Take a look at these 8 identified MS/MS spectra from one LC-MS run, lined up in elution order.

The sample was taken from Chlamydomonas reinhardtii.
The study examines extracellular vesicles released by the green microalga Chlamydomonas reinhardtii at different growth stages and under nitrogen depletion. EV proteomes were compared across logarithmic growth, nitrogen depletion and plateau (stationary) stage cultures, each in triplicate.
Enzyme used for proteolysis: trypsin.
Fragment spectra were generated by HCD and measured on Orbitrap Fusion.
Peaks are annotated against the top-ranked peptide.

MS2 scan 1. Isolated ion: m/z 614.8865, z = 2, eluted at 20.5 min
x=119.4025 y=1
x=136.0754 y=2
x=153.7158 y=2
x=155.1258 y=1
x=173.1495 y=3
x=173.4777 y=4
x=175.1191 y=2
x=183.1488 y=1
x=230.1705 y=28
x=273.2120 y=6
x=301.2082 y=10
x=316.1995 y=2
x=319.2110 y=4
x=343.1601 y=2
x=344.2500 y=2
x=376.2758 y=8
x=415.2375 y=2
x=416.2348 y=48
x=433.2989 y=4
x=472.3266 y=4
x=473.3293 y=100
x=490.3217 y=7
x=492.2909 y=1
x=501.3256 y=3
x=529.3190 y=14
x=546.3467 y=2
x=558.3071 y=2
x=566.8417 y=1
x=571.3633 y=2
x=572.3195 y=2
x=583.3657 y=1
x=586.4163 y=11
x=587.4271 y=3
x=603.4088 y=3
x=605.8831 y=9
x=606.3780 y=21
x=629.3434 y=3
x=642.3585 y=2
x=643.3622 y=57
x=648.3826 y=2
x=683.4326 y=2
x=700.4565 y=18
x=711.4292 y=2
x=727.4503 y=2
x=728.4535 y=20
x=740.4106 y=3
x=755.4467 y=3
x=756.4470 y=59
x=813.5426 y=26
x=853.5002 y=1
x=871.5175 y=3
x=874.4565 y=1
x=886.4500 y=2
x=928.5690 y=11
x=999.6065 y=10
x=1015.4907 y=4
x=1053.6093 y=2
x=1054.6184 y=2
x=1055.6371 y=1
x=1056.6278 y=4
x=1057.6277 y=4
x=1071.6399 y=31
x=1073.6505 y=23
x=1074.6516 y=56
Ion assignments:
y1+ +K(tmt)	376.28
y2+ +P	473.33
y3+ +I	586.42
y4+ +N	700.46
y5+ +I	813.54
y6+ +D	928.57
b1+ +(tmt)-A	301.21
b2+ +D	416.23
b3+ +I	529.32
b4+ +N	643.36
b5+ +I	756.45
b6+ +P	853.50
y4-NH3+	683.43
a1+	273.21
a3+	501.33
a5+	728.45
p-H2O++	605.88
p-NH3++	606.38
int(DIN)	343.16
cleaved tag	230.17
Top candidate: (tmt)-ADINIPK(tmt) (prob. 99%)
Calculated monoisotopic mass: 1227.7593 Da
Mass error: -0.7 ppm
Taxon: Chlamydomonas reinhardtii

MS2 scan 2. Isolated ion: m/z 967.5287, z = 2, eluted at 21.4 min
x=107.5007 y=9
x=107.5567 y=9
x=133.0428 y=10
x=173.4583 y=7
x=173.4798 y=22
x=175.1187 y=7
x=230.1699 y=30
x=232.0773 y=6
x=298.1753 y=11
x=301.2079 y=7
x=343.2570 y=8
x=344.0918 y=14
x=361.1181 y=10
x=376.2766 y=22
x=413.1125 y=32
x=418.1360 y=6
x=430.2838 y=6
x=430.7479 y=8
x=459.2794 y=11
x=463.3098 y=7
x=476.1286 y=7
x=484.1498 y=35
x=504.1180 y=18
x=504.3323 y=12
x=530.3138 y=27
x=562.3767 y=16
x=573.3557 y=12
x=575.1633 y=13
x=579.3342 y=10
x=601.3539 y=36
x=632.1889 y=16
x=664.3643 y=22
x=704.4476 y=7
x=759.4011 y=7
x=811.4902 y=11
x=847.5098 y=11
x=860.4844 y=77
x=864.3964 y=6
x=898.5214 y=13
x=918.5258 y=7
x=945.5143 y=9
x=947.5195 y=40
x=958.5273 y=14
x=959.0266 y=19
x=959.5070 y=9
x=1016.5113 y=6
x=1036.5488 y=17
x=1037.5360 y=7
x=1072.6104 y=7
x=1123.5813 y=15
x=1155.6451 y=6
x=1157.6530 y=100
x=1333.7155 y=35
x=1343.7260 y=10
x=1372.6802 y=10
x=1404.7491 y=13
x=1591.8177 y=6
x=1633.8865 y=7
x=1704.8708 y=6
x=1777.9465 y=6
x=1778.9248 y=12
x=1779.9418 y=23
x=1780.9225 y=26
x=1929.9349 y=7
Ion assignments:
y1+ +K(tmt)	376.28
y2+ +S	463.31
y3+ +V	562.38
y6+ +GLD	847.51
y13+	1591.82
b1+ +(tmt)-I	343.26
b2+ +S	430.28
b5+ +AEE	759.40
b7+ +EQ	1016.51
b11+	1372.68
p-H2O++	958.53
p-NH3++	959.03
cleaved tag	230.17
Top candidate: (tmt)-ISAEEEQAGLDVSK(tmt) (prob. 99%)
Calculated monoisotopic mass: 1933.0410 Da
Mass error: +1.0 ppm

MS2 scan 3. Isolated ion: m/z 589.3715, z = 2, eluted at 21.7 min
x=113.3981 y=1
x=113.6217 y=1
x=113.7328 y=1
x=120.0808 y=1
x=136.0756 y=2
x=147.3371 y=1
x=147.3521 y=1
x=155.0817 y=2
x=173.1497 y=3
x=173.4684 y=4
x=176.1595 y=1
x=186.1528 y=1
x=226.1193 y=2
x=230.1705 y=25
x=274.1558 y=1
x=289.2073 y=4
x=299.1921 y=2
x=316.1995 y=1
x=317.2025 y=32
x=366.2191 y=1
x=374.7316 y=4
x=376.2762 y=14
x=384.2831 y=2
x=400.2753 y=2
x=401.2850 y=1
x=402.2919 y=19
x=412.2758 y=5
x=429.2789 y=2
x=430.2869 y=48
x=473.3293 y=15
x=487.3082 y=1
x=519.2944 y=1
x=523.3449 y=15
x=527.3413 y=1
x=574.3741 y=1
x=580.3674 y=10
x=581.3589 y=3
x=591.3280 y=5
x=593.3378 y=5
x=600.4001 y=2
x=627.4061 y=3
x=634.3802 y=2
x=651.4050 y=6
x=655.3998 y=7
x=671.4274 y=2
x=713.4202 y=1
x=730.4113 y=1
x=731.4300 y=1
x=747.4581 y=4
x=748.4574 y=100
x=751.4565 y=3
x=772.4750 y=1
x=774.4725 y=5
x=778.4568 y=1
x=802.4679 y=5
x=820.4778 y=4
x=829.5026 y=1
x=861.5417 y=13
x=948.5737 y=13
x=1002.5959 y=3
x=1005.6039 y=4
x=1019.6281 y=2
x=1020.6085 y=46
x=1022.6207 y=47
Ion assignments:
y1+ +K(tmt)	376.28
y2+ +F	523.34
y4+ +GA	651.41
y5+ +P	748.46
y5++	374.73
y6+ +L	861.54
b1+ +(tmt)-S	317.20
b2+ +L	430.29
b3+ +P	527.34
b5+ +GA	655.40
b6+ +F	802.47
y4-NH3+	634.38
y5-NH3+	731.43
y5-NH3++	366.22
b2-H2O+	412.28
a1+	289.21
a2+	402.29
a5+	627.41
a6+	774.47
p-H2O++	580.37
int(PG)	155.08
int(PGA)	226.12
F immonium	120.08
cleaved tag	230.17
Top candidate: (tmt)-SLPGAFK(tmt) (prob. 90%)
Calculated monoisotopic mass: 1176.7272 Da
Mass error: +1.0 ppm
Taxon: Chlamydomonas reinhardtii

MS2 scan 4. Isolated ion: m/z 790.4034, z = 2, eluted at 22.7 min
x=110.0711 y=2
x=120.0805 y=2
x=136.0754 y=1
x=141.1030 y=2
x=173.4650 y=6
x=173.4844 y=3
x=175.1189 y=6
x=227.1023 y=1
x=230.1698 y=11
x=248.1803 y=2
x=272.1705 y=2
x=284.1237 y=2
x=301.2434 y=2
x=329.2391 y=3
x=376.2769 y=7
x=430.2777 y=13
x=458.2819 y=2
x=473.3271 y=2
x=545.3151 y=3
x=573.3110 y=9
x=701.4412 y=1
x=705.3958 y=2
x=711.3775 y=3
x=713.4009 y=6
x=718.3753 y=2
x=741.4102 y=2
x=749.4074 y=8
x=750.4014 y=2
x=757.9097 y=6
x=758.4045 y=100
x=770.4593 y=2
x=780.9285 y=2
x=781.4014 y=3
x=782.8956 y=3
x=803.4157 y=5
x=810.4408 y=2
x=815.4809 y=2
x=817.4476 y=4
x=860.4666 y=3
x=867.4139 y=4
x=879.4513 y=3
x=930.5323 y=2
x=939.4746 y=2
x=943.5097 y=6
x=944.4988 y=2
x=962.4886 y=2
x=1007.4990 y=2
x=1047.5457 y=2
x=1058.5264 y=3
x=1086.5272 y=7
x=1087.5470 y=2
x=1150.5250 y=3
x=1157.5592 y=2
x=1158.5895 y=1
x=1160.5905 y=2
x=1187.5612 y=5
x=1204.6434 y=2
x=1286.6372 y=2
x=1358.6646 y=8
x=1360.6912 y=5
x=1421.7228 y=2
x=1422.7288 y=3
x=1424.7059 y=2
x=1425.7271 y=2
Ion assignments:
y1+ +R	175.12
y4+ +AIA	430.28
y7+ +PAD	713.40
y8+ +F	860.47
y9+ +M(ox)	1007.50
b1+ +(tmt)-V	329.24
b2+ +E	458.28
b3+ +D	573.31
b5+ +M(ox)F	867.41
b8+ +PAD	1150.53
y10-CH4SO+	1058.53
b5-CH4SO+	803.42
b8-CH4SO+	1086.53
a1+	301.24
a3+	545.32
p-CH4SO++	758.40
p-H2O++	781.40
F immonium	120.08
cleaved tag	230.17
Top candidate: (tmt)-VEDM(ox)FPADAIAR (prob. 99%)
Calculated monoisotopic mass: 1578.7915 Da
Mass error: +0.5 ppm

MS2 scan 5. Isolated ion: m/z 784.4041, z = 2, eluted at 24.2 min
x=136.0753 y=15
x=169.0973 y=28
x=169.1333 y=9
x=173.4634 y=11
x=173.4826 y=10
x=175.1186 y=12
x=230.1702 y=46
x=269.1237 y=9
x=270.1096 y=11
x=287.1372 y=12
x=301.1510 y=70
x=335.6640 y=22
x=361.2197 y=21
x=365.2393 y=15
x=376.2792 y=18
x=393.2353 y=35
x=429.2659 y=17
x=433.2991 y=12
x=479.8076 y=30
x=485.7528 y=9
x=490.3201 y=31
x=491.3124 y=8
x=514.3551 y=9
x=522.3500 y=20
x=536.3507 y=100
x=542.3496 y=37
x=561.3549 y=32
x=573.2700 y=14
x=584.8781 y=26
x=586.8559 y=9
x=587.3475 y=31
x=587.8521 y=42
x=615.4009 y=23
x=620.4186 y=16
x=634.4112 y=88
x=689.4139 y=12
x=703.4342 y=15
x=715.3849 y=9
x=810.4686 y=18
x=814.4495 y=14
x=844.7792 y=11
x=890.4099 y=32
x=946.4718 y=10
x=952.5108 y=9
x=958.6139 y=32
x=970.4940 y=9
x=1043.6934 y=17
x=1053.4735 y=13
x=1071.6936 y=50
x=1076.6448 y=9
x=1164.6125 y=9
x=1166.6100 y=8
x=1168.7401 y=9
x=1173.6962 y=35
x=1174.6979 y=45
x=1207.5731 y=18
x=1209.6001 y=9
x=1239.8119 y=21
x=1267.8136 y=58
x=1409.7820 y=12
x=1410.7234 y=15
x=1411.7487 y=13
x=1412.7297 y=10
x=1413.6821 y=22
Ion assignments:
y1+ +R	175.12
y3+ +VS	361.22
y10+	1209.60
b4+	715.38
b5+ +V	814.45
b8+ +MFD	1207.57
cleaved tag	230.17
Top candidate: (tmt)-EQEVVMFDVSR (prob. 90%)
Calculated monoisotopic mass: 1566.7915 Da
Mass error: +1.4 ppm
Taxon: Chlamydomonas reinhardtii

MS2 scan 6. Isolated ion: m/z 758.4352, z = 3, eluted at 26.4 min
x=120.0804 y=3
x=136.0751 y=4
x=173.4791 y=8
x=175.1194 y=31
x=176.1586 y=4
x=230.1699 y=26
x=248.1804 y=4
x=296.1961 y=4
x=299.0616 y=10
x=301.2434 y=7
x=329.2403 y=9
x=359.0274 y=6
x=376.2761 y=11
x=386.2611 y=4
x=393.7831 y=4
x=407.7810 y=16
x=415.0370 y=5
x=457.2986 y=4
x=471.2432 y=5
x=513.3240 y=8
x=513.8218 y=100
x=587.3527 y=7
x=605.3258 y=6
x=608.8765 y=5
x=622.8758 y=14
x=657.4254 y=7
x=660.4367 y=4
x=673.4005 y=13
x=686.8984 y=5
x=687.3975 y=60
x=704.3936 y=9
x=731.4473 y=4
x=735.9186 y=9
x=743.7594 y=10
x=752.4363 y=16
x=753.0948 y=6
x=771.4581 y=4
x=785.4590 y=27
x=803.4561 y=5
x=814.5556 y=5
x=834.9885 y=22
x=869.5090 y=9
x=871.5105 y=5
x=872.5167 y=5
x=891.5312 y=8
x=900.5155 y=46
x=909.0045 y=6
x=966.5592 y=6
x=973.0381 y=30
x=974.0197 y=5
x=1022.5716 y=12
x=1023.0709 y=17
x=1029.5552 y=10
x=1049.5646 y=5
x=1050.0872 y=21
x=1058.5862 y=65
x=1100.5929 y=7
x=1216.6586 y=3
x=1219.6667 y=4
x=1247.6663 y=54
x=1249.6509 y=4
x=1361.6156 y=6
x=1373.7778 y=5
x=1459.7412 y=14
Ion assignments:
y1+ +R	175.12
y5+	605.33
y6+ +V	704.39
y7+ +V	803.46
y8+ +P	900.52
y9+ +E	1029.56
y10+ +A	1100.59
y11+ +F	1247.67
y13+ +PD	1459.74
y14++ +K(tmt)	909.00
y16++ +GA	973.04
b1+ +(tmt)-V	329.24
b2+ +G	386.26
b3+ +A	457.30
b4+ +K(tmt)	814.56
b4++	407.78
b6++ +PD	513.82
b7++ +F	587.35
b8++ +A	622.88
b9+ +E	1373.78
b9++	687.40
b10++ +P	735.92
b11++ +V	785.46
b12++ +V	834.99
b13++ +L	891.53
b16++ +TTD	1050.09
a1+	301.24
p-H2O+++	752.44
int(PVV)	296.20
F immonium	120.08
cleaved tag	230.17
Top candidate: (tmt)-VGAK(tmt)PDFAEPVVLTTDR (prob. 99%)
Calculated monoisotopic mass: 2272.2833 Da
Mass error: +0.2 ppm
Taxon: Chlamydomonas reinhardtii

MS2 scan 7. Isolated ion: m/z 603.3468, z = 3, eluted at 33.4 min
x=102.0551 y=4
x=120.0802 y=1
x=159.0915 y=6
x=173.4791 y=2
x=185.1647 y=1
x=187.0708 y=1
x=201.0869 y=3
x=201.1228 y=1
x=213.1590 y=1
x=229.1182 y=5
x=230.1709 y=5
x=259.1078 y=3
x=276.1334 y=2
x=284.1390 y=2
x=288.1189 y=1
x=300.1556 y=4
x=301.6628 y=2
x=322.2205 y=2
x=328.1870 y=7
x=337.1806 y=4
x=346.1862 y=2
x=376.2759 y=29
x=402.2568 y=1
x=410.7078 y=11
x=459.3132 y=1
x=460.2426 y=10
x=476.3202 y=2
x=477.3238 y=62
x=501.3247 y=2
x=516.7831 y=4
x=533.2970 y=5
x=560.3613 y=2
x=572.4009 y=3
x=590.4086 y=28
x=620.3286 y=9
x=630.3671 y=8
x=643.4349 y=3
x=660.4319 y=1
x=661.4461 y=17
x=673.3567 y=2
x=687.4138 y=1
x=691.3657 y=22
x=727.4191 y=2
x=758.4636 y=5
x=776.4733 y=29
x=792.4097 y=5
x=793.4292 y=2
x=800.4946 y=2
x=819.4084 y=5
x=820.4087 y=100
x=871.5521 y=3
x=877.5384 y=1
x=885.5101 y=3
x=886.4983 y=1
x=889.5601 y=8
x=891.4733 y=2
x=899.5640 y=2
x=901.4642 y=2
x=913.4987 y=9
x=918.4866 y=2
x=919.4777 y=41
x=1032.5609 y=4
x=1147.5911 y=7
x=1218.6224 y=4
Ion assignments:
y1+ +K(tmt)	376.28
y2+ +T	477.32
y3+ +L	590.41
y4+ +A	661.45
y5+ +D	776.47
y6+ +L	889.56
b2+ +(tmt)-AT	402.26
b3+ +M	533.30
b4+ +S	620.33
b5+ +A	691.37
b6+ +E	820.41
b7+ +V	919.48
b8+ +L	1032.56
b9+ +D	1147.59
b10+ +A	1218.62
y2-H2O+	459.31
y3-H2O+	572.40
y4-H2O+	643.43
y4-H2O++	322.22
y5-H2O+	758.46
y6-H2O+	871.55
b5-H2O+	673.36
b7-H2O+	901.46
a6+	792.41
int(VL-CO)	185.16
int(DA)	187.07
int(AE)	201.09
int(EV-CO)	201.12
int(VL)	213.16
int(EV)	229.12
int(SAE)	288.12
int(AEV)	300.16
int(VLD)	328.19
E immonium	102.06
cleaved tag	230.17
Top candidate: (tmt)-ATMSAEVLDALTK(tmt) (prob. 99%)
Calculated monoisotopic mass: 1807.0167 Da
Mass error: +1.0 ppm

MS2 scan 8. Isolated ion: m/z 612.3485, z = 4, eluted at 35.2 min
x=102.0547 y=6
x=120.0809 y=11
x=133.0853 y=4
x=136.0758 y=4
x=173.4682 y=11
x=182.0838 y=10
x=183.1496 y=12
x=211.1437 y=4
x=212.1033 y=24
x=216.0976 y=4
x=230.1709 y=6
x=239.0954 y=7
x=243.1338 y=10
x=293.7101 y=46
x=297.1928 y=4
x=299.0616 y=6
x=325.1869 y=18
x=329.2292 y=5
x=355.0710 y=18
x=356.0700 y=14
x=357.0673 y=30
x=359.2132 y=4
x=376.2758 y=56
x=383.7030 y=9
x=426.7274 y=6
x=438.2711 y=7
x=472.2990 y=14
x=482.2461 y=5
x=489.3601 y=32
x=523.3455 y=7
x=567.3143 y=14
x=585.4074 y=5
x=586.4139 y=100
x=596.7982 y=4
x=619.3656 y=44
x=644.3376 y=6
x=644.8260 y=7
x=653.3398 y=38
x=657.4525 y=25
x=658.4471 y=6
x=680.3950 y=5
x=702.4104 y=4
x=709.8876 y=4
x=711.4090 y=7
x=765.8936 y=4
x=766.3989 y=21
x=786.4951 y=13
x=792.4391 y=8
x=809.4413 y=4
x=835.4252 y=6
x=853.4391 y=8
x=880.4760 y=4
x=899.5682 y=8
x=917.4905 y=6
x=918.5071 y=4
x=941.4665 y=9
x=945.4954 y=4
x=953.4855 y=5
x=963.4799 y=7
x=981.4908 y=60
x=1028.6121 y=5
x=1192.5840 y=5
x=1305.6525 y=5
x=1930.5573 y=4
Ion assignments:
y1+ +K(tmt)	376.28
y2+ +I	489.36
y3+ +P	586.41
y3++	293.71
y4+ +A	657.45
y4++	329.23
y5+ +E	786.50
y6+ +L	899.57
y7+ +E	1028.61
b1+ +(tmt)-E	359.21
b2+ +I	472.30
b3+ +F	619.37
b4+ +M(ox)	766.40
b5+ +S	853.44
b6+ +Q	981.49
b8+ +PN	1192.58
b9+ +L	1305.65
b5-H2O+	835.43
b6-CH4SO+	917.49
b6-H2O+	963.48
int(PI-CO)	183.15
int(PI)	211.14
int(PN)	212.10
int(SQ)	216.10
int(LE)	243.13
int(PNL)	325.19
int(PNLL)	438.27
int(PNLLE)	567.31
int(PNLLEL)	680.40
E immonium	102.05
F immonium	120.08
cleaved tag	230.17
Top candidate: (tmt)-EIFM(ox)SQPNLLELEAPIK(tmt) (prob. 99%)
Calculated monoisotopic mass: 2445.3595 Da
Mass error: +2.2 ppm
Taxon: Chlamydomonas reinhardtii